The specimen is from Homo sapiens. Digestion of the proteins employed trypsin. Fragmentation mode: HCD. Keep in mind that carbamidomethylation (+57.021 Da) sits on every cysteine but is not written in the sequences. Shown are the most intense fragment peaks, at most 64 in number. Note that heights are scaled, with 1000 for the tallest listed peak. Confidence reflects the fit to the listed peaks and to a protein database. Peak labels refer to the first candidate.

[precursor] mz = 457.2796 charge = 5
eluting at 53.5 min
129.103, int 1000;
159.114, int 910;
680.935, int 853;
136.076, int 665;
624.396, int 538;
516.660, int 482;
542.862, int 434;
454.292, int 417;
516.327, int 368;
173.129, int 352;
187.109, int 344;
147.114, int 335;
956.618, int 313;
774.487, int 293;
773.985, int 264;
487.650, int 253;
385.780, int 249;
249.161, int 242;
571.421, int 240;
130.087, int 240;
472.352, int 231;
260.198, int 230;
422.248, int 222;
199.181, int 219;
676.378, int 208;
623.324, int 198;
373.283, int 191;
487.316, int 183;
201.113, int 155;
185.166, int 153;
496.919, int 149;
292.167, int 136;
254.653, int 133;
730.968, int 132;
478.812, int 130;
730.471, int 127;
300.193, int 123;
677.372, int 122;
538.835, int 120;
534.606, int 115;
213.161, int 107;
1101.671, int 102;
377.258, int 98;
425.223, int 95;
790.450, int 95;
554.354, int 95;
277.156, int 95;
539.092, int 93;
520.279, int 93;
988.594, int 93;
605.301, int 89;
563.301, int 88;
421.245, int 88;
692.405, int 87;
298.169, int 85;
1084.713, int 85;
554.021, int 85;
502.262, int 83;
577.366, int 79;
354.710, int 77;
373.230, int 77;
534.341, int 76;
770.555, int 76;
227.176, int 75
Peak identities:
- y1, 147.114
- y2, 260.198
- y3, 373.283
- y4, 472.352
- y5, 571.421
- y7, 770.555
- y7(2+), 385.780
- y9, 956.618
- y9(2+), 478.812
- y10, 1084.713
- y10(2+), 542.862
- y11(2+), 624.396
- y12(2+), 680.935
- y12(3+), 454.292
- y13(2+), 730.471
- y13(3+), 487.316
- y14(2+), 773.985
- y14(3+), 516.327
- y15(3+), 554.021
- b3, 373.230
- b5, 623.324
- y1-H2O, 129.103
- y1-NH3, 130.087
- internal SV-CO, 159.114
- internal VL-CO, 185.166
- internal SV, 187.109
- internal LL-CO, 199.181
- internal VL, 213.161
- internal LL, 227.176
- internal LY-CO, 249.161
- internal LY, 277.156
- internal YK, 292.167
- internal LSV, 300.193
- imm. Y, 136.076
- y13(3+)+i, 487.650
- y14(3+)+i, 516.660
- y15(3+)+i, 554.354
- y13(2+)+i, 730.968
- y14(2+)+i, 774.487
Possible peptides:
1) MKLYSLSVLYKGEAKVVLLK [very high]
Modified residues: none | Error: +5.8 ppm | Backbone bonds with an ion: 14 of 19 | Source protein: Synaptobrevin homolog YKT6 (YKT6, O15498) | Residues: 1-20 | Protein's organism: Homo sapiens | Residues whose order the peaks leave open: M1-L3, Y4-S5, G12-E13, A14-K15